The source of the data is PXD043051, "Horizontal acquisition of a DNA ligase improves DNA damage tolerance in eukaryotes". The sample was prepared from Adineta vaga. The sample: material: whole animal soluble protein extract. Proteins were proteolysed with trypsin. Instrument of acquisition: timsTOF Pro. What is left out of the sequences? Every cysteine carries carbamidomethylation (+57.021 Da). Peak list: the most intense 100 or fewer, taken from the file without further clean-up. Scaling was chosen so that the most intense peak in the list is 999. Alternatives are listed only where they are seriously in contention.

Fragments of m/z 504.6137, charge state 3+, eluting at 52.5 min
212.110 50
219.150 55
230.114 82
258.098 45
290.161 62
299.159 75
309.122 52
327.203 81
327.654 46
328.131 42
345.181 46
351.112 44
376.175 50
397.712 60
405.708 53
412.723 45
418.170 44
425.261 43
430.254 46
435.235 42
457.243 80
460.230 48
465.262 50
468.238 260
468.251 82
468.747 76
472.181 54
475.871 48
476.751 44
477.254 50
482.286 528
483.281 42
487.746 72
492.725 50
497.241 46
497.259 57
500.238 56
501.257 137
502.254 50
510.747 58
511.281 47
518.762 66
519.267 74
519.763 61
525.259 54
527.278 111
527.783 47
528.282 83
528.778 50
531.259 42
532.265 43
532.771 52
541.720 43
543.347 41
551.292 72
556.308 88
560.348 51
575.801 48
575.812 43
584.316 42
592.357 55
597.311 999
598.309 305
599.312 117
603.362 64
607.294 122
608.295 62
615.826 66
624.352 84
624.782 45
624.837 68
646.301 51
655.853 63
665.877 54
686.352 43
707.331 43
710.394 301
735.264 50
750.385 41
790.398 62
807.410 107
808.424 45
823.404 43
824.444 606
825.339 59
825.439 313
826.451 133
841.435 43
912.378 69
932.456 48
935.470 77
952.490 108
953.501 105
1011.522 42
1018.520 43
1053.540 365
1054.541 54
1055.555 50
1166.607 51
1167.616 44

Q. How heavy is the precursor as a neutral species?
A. A neutral mass of 1510.819 Da follows from (m/z − 1.00728) × 3.

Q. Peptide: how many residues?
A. 13 residues in total.

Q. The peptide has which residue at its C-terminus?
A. Arginine, i.e. R.

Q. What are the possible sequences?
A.
1. FVLVTQNIDGLHR | confident, 99%

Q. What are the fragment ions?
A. 219.150 a2; 230.114 int TQ; 299.159 y5²⁺; 412.723 y7²⁺; 425.261 y3; 457.243 int TQNI; 465.262 y4-NH3; 468.238 y8-NH3²⁺; 476.751 y8²⁺; 477.254 y8²⁺ iso1; 482.286 y4; 518.762 y9-NH3²⁺; 519.267 y9-NH3²⁺ iso1; 527.278 y9²⁺; 527.783 y9²⁺ iso1; 560.348 b5; 597.311 y5; 598.309 y5 iso1; 599.312 y5 iso2; 624.352 y11-H2O²⁺; 624.837 y11-NH3²⁺; 710.394 y6; 807.410 y7-NH3; 824.444 y7; 935.470 y8-NH3; 952.490 y8; 953.501 y8 iso1; 1053.540 y9; 1054.541 y9 iso1

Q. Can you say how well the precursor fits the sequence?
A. The theoretical value, m/z 504.6158, yields a relative error of -4.2 ppm.